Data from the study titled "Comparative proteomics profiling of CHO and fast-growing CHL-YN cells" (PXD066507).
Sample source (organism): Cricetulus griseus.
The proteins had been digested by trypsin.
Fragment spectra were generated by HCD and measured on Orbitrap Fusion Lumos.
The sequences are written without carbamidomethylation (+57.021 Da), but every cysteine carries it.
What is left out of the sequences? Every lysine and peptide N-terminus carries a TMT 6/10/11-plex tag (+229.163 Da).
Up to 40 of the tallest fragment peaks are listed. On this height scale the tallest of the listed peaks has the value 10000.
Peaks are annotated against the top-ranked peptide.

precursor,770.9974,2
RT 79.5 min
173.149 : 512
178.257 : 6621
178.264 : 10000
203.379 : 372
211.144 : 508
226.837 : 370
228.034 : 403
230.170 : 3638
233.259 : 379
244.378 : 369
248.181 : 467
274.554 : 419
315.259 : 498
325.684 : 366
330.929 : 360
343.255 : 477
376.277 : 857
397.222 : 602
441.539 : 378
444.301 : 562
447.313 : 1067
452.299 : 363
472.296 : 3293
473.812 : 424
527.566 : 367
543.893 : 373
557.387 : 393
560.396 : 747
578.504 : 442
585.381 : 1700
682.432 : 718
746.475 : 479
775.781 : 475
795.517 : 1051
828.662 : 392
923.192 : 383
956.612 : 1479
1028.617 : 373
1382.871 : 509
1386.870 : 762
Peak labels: {"230.170": "whole tag", "472.296": "b2", "585.381": "b3", "956.612": "y6", "447.313": "y2", "795.517": "b5", "376.277": "y1", "560.396": "y3", "682.432": "b4", "397.222": "internal PLW", "444.301": "a2", "315.259": "a1", "746.475": "y4", "343.255": "b1", "557.387": "a3"}
Candidate: LELPLWLAK
Confidence: secure, 99%
Modifications: only the fixed ones | Monoisotopic mass: 1539.9794 Da | Explained intensity: 40% | Bond coverage: 8 of 8 | Source protein: DNA replication complex GINS protein PSF3 (Gins3, G3I2X6) | Position in protein: 66-74 | Taxon: Cricetulus griseus | Neutral mass: 1539.980 Da | Order taken from the database: none